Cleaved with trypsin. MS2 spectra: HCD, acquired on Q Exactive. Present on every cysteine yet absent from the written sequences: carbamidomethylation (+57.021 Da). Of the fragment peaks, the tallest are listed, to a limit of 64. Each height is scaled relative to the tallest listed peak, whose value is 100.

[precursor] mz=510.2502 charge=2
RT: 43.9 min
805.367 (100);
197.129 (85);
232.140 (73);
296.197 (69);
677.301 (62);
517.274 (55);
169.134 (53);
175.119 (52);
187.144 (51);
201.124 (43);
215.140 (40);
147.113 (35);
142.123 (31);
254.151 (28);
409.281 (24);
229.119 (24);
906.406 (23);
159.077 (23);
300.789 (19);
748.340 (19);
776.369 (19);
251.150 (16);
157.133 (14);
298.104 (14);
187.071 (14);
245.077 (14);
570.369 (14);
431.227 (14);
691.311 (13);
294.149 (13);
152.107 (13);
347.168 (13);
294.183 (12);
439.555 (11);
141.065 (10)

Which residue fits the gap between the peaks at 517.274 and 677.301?
With a residue mass of 160.031, cysteine (C) with carbamidomethylation matches the gap of 160.027.

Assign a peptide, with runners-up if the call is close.
LTGACGLN(deam)GR [high, 99%]

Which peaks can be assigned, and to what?
141.065 is int TG-H2O, 159.077 is int TG, 175.119 is y1+, 187.144 is a2+, 197.129 is b2-H2O+, 201.124 is int LN(deam)-CO, 215.140 is b2+, 229.119 is int LN(deam), 232.140 is y2+, 254.151 is b3-H2O+, 347.168 is y3+, 517.274 is y5+, 677.301 is y6+, 748.340 is y7+, 805.367 is y8+, 906.406 is y9+

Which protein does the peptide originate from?
Defensin alpha 4 (Np4, Q62714), residues 77 to 86.

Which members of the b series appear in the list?
b2.